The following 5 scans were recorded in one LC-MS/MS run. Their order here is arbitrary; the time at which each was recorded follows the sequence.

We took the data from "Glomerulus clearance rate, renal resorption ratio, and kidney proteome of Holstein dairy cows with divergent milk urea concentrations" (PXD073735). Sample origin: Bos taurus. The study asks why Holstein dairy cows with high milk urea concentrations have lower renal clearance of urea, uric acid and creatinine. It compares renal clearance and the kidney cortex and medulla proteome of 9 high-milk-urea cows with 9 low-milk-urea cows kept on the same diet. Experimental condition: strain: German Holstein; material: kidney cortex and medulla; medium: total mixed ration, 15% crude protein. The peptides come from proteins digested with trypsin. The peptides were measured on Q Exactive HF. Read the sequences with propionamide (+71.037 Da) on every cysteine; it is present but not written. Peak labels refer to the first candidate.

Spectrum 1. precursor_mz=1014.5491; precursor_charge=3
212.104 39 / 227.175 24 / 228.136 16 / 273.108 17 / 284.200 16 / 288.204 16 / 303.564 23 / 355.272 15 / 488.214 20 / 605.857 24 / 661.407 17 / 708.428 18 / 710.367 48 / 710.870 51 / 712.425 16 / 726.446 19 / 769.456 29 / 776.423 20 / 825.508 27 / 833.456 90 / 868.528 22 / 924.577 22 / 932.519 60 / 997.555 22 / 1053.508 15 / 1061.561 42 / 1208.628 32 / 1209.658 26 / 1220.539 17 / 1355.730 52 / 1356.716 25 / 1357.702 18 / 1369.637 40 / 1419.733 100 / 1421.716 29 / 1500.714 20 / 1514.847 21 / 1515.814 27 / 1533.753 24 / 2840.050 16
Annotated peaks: 212.104: int NP, 227.175: b2, 228.136: int LN, 284.200: b3, 288.204: y2, 488.214: int PNFE, 661.407: y5, 708.428: b7-H2O, 710.367: y12++, 710.870: y12++ M+1, 726.446: b7, 769.456: y7-CH4SO, 776.423: y6, 825.508: b8, 833.456: y7, 868.528: y8-CH4SO, 924.577: b9, 932.519: y8, 1061.561: y9, 1208.628: y10, 1355.730: y12-CH4SO, 1419.733: y12, 1533.753: y13
Proposed peptide: LLGVETLVVTNAAGGLNPNFEVGDIM[+15.9949]LIR
Posterior probability: 99%
RT: 85.0 min

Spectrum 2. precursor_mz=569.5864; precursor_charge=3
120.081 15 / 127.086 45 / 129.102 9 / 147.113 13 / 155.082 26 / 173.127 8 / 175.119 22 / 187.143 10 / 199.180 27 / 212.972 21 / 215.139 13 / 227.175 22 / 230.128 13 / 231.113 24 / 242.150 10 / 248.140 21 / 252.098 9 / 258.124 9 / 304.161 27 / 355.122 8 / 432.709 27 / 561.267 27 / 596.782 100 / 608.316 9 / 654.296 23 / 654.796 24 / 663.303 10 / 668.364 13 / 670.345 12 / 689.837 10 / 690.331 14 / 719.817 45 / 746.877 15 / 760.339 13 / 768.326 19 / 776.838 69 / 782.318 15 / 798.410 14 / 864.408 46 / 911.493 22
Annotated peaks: 120.081: immonium F, 127.086: a2, 155.082: b2, 175.119: y1, 252.098: b3-NH3, 304.161: y2, 596.782: y9++, 654.296: y10++, 654.796: y10++ M+1, 719.817: y11++, 760.339: y6, 768.326: y12-NH3++, 776.838: y12++
Proposed peptide: GPNMDFREPTEEER
Posterior probability: 99%
RT: 38.8 min

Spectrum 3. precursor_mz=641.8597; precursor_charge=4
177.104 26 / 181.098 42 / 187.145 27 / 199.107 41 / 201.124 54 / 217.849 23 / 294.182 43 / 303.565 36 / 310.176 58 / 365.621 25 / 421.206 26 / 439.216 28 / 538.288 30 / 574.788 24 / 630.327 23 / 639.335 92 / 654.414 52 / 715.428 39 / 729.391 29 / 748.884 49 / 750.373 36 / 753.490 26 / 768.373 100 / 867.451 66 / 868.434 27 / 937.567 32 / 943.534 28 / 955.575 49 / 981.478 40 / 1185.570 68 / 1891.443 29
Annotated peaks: 181.098: int PT-H2O, 199.107: int PT, 201.124: int VT, 310.176: y2, 421.206: y3-H2O, 439.216: y3, 538.288: y4, 639.335: y5, 654.414: b6, 748.884: y13++, 750.373: y6-H2O, 753.490: b7, 768.373: y6, 867.451: y7, 937.567: b9-H2O, 955.575: b9, 981.478: y8, 1185.570: y10
Proposed peptide: LKLGEIVTTIPTIGFNVETVEYK
Posterior probability: 99%
RT: 84.8 min

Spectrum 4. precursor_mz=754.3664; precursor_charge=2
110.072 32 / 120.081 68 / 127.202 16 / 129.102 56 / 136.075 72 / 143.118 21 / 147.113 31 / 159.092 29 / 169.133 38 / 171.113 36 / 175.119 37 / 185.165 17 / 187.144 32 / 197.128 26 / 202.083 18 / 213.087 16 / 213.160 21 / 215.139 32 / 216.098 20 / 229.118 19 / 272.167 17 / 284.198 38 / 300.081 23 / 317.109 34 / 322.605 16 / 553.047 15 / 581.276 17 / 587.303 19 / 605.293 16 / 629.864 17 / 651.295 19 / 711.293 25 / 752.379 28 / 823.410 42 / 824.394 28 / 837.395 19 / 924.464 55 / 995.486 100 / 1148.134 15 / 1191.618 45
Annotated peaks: 120.081: immonium F, 175.119: y1, 202.083: b2, 300.081: b3-NH3, 317.109: b3, 587.303: y5-H2O, 752.379: y6, 823.410: y7, 924.464: y8, 995.486: y9, 1191.618: y11
Proposed peptide: SNDPVATAFADMLR
Posterior probability: 99%
RT: 81.0 min

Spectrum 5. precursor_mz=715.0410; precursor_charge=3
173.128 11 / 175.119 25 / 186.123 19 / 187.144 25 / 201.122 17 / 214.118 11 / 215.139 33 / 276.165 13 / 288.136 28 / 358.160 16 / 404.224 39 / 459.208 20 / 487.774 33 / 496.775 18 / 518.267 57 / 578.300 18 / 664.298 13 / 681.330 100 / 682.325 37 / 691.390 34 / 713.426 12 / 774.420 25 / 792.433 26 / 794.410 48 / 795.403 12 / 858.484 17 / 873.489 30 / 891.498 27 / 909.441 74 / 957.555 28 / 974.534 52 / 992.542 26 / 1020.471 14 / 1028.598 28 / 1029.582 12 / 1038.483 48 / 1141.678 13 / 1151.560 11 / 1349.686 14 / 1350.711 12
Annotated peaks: 173.128: int TV-CO, 175.119: y1, 186.123: a2, 187.144: int LT-CO, 201.122: int TV, 214.118: b2, 215.139: int LT, 276.165: y2, 358.160: int LED, 404.224: y4, 459.208: int TLED, 487.774: b9-H2O++, 496.775: b9++, 518.267: y5, 578.300: b5, 664.298: y6-NH3, 681.330: y6, 691.390: b6, 774.420: b7-H2O, 792.433: b7, 794.410: y7, 873.489: b8-H2O, 891.498: b8, 909.441: y8, 974.534: b9-H2O, 992.542: b9, 1020.471: y9-H2O, 1038.483: y9, 1151.560: y10, 1349.686: b12
Proposed peptide: NVVHQLTVTLEDLYNGATR
Posterior probability: 99%
RT: 86.7 min